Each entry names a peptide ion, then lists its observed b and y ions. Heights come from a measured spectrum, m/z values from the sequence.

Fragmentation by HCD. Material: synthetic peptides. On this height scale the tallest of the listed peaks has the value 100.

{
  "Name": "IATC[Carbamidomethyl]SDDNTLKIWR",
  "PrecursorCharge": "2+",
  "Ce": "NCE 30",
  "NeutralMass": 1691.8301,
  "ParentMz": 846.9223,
  "msms": [[175.119,21,"y1+"],[185.128,27,"b2+"],[286.176,12,"b3+"],[361.198,36,"y2+"],[446.207,1,"b4+"],[474.282,31,"y3+"],[523.293,4,"y8++"],[602.377,23,"y4+"],[624.323,6,"y10++"],[648.266,2,"b6+"],[704.338,33,"y11++"],[715.461,9,"y5+"],[754.862,100,"y12++"],[763.293,5,"b7+"],[790.380,46,"y13++"],[930.552,22,"y7+"],[978.383,2,"b9+"],[1045.579,21,"y8+"],[1160.606,22,"y9+"],[1219.562,4,"b11+"],[1247.638,41,"y10+"],[1407.669,19,"y11+"],[1508.716,13,"y12+"]]
}

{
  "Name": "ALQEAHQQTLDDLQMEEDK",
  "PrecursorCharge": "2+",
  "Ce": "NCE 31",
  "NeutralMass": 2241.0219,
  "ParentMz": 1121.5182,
  "msms": [[147.113,32,"y1+"],[185.128,20,"b2+"],[262.140,79,"y2+"],[313.187,16,"b3+"],[391.182,36,"y3+"],[442.230,25,"b4+"],[513.267,30,"b5+"],[520.225,64,"y4+"],[650.326,79,"b6+"],[651.265,100,"y5+"],[675.818,35,"b12++"],[778.384,88,"b7+"],[779.324,60,"y6+"],[865.388,62,"y14++"],[892.408,64,"y7+"],[900.907,24,"y15++"],[906.443,58,"b8+"],[965.428,22,"y16++"],[1120.575,54,"b10+"],[1122.462,45,"y9+"],[1235.601,68,"b11+"],[1336.594,69,"y11+"],[1350.628,60,"b12+"],[1463.713,64,"b13+"],[1464.652,44,"y12+"],[1591.771,60,"b14+"],[1592.711,51,"y13+"],[1722.812,18,"b15+"],[1729.770,71,"y14+"]]
}

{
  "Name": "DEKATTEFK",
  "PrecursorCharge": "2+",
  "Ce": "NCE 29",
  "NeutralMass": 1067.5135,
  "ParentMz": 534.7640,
  "msms": [[147.113,62,"y1+"],[245.077,31,"b2+"],[294.181,78,"y2+"],[373.172,6,"b3+"],[412.729,77,"y7++"],[423.224,6,"y3+"],[444.209,14,"b4+"],[477.251,100,"y8++"],[524.271,11,"y4+"],[625.319,43,"y5+"],[696.356,96,"y6+"],[775.347,40,"b7+"],[824.451,39,"y7+"],[922.415,17,"b8+"]]
}